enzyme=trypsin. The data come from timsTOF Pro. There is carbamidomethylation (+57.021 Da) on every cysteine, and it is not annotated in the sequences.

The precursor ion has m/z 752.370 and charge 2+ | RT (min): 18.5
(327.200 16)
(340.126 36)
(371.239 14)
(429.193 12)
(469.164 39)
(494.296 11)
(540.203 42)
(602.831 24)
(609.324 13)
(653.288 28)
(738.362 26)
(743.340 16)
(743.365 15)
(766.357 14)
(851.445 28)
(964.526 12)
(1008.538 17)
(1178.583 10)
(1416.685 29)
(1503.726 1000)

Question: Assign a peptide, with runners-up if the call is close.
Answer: SHDEALIEDLSFK
Probability: 99%

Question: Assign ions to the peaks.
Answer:
b3+ 340.13
b4+ 469.16
y4+ 494.30
b5+ 540.20
y5+ 609.32
b6+ 653.29
y6+ 738.36
prec-H2O++ 743.37
b7+ 766.36
y7+ 851.45
y8+ 964.53
y12+ 1416.69
prec+ 1503.73